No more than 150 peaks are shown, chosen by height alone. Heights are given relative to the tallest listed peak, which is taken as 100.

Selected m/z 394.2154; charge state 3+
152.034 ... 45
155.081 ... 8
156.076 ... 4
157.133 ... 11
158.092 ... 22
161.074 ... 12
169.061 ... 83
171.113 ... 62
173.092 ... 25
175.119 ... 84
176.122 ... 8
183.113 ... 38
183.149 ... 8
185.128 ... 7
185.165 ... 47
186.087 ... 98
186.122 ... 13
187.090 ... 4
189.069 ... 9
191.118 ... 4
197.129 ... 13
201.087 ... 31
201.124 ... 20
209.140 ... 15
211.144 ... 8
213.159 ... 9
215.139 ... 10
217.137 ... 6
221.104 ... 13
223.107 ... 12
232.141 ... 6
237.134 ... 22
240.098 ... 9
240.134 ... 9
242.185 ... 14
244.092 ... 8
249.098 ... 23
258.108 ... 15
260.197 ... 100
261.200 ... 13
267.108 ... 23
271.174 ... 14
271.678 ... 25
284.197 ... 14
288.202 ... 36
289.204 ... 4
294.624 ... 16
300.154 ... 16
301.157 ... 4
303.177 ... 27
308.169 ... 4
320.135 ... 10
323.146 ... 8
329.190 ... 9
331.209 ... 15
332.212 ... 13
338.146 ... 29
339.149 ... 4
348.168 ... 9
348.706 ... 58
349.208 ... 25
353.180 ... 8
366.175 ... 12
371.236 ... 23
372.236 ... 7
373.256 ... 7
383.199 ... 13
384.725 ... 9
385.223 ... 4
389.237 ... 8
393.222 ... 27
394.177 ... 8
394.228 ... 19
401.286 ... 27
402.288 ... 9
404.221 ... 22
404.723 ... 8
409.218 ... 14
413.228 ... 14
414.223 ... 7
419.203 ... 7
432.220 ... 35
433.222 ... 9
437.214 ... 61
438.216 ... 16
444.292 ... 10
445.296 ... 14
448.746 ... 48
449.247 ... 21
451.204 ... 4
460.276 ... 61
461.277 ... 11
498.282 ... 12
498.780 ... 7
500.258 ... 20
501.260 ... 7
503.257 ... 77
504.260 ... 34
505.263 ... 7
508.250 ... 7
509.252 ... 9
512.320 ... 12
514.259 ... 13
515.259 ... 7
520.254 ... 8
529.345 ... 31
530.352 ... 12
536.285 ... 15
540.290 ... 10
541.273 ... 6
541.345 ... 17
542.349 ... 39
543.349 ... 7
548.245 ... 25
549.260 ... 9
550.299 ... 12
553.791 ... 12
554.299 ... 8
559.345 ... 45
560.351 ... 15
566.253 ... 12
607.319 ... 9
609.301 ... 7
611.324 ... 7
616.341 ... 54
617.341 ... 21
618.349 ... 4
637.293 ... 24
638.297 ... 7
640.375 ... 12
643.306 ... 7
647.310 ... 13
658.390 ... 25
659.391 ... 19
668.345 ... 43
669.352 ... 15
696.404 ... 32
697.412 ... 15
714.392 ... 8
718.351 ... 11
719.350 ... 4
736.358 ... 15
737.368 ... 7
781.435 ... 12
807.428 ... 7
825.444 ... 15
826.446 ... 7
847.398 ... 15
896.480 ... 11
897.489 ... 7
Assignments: 260.197 = y2 +LK | 389.237 = y3 +E | 460.276 = y4 +A | 559.345 = y5 +V | 696.404 = y6 +H | 348.706 = y6(2+) | 825.444 = y7 +E | 413.228 = y7(2+) | 896.480 = y8 +A | 448.746 = y8(2+) | 498.282 = y9(2+) +V | 186.087 = b2 +GQ | 242.185 = y2-H2O | 271.174 = y5-H2O(2+) | 807.428 = y7-H2O | 404.221 = y7-H2O(2+) | 553.791 = y10-NH3(2+) | 169.061 = b2-NH3 | 509.252 = b10-NH3(2+) | 158.092 = a2 | 300.154 = internal VAE | 308.169 = internal HVA | 320.135 = internal AEH-H2O | 338.146 = internal AEH | 348.168 = internal EHV-H2O | 366.175 = internal EHV | 437.214 = internal VAEH | 187.090 = b2 13C | 261.200 = y2 13C | 301.157 = internal VAE 13C | 339.149 = internal AEH 13C | 349.208 = y6(2+) 13C | 404.723 = y7-H2O(2+) 13C | 438.216 = internal VAEH 13C | 449.247 = y8(2+) 13C | 461.277 = y4 13C | 498.780 = y9(2+) 13C | 560.351 = y5 13C | 697.412 = y6 13C | 826.446 = y7 13C | 897.489 = y8 13C
Proposed sequence: GQVAEHVAELK
Estimated probability: 99%
Monoisotopic mass: 1179.6248 Da
Precursor mass error: -0.4 ppm
Cleavages seen: 8 of 10
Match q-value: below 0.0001
Protein: Bifunctional protein FolD 1/3 (folD1, Q5LNV2)
Position in protein: 17-27
Organism: Ruegeria pomeroyi
Neutral mass: 1179.624 Da
Probable second peptide in the scan: GLLAEGAR, charge 2, m/z 393.73; its peaks: 171.113 = b2 | 175.119 = y1 | 284.197 = b3 | 303.177 = y3 | 432.220 = y4 | 503.257 = y5 | 616.341 = y6

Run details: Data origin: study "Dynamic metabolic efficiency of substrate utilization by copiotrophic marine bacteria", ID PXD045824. The study's record names Alteromonas macleodii and Ruegeria pomeroyi DSS-3. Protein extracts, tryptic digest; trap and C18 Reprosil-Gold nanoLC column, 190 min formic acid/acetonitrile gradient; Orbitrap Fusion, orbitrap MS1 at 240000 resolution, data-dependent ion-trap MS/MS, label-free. Sample conditions: strain: DSS-3; material: cells; medium: acetate. The protein sample was treated with trypsin for digestion. Instrument: Orbitrap Fusion.